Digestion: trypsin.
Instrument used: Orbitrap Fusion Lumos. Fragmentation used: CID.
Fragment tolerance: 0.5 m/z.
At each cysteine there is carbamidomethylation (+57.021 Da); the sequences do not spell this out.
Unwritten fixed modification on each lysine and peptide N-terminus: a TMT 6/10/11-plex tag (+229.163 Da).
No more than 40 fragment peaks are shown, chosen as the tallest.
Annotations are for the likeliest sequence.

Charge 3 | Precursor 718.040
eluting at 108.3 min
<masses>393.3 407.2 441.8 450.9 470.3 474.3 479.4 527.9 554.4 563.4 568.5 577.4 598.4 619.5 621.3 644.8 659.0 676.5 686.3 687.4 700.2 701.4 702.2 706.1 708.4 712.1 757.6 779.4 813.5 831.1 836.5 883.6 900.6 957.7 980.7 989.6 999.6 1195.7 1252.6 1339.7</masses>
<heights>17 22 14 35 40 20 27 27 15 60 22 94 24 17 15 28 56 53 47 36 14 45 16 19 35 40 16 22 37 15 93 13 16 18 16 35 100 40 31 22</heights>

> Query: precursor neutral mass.
The neutral mass is 2151.098 Da, from (m/z − 1.00728) × 3.

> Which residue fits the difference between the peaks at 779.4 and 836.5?
Between the peaks lies a gap of 57.1, matching glycine (G), for which the residue mass is 57.0.

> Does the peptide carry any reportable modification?
No, none.

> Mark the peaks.
| m/z | ion |
|---|---|
| 407.2 | b5²⁺ |
| 450.9 | b6²⁺ |
| 474.3 | y4 |
| 479.4 | b7²⁺ |
| 527.9 | b8²⁺ |
| 568.5 | b9-H2O²⁺ |
| 577.4 | b9²⁺ |
| 598.4 | y11²⁺ |
| 619.5 | b3 |
| 621.3 | y5 |
| 659.0 | b10²⁺ |
| 676.5 | b4 |
| 708.4 | y6 |
| 712.1 | precursor-H2O³⁺ |
| 757.6 | b13-H2O²⁺ |
| 779.4 | y7 |
| 813.5 | b5 |
| 831.1 | b14-H2O²⁺ |
| 836.5 | y8 |
| 883.6 | b15²⁺ |
| 900.6 | b6 |
| 957.7 | b7 |
| 980.7 | b17-H2O²⁺ |
| 989.6 | b17²⁺ |
| 999.6 | y9 |
| 1195.7 | y11 |
| 1252.6 | y12 |
| 1339.7 | y13 |

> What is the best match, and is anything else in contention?
ILYGHSGPVYGASFSPDR
Certainty: confident, 99%

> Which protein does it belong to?
Transcription initiation factor TFIID subunit 5 (TAF5, Q15542), residues 538 to 555.

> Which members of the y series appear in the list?
y4, y5, y6, y7, y8, y9, y11, y12 and y13.